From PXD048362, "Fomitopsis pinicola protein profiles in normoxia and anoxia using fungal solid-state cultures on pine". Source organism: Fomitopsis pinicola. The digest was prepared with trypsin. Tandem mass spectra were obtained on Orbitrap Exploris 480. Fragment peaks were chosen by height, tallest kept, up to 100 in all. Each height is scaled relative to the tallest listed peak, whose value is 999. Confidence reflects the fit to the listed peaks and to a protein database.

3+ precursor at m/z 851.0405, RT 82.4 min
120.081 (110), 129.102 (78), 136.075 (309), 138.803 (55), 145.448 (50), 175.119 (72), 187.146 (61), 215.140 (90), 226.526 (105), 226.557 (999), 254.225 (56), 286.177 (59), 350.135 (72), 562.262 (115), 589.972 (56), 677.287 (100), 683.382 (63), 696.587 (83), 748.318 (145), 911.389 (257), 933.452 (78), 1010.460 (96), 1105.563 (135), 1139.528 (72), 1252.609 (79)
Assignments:
* 120.081 = imm. F
* 136.075 = imm. Y
* 175.119 = y1
* 350.135 = internal-AYD
* 562.262 = y5
* 677.287 = y6
* 748.318 = y7
* 911.389 = y8
* 1010.460 = y9
Sequences that fit:
  VAYDNGINMFDTAEVYADGNSER, 90%
Modifications: none
Chemical formula: C108H159N29O41S
Monoisotopic mass: 2550.0969 Da
Matched intensity: 38%
Backbone bonds with an ion: 6 of 22
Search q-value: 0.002
Neutral mass: 2550.100 Da
Residues whose order the peaks leave open: V1-E14, G19-E22